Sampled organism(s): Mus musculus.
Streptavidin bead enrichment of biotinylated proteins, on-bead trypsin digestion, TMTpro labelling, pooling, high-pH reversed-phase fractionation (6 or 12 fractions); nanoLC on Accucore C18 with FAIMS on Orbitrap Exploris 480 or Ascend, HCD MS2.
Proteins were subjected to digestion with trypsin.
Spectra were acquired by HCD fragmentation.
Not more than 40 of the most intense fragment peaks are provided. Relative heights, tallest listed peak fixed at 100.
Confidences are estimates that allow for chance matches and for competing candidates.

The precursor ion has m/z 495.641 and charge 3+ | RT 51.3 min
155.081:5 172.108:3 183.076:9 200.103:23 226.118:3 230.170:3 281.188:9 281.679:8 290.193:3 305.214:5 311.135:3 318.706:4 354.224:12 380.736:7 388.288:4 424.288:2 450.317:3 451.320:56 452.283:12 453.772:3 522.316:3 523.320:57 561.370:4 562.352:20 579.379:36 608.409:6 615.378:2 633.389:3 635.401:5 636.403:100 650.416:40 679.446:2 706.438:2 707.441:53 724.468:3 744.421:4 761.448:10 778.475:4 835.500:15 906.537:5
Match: (tmtpro)-FALAQAQK(tmtpro)
Estimated confidence: 0.99
Modifications: a TMTpro tag on the N-terminus and a TMTpro tag on K8
Elemental formula: C56[13C]14H115N13[15N]4O17
Intensity explained: 85%
Cleavages seen: 7 of 7
Measured neutral mass: 1483.901 Da
Marked peaks:
172.11 internal AQ-CO
200.10 internal AQ
281.68 y2-NH3²⁺
290.19 y2²⁺
305.21 whole tag
424.29 a1
451.32 y1
452.28 b1
523.32 b2
561.37 y2-H2O
562.35 y2-NH3
579.38 y2
608.41 a3
633.39 y3-NH3
636.40 b3
650.42 y3
679.45 a4
707.44 b4
761.45 y4-NH3
778.48 y4
835.50 b5
906.54 b6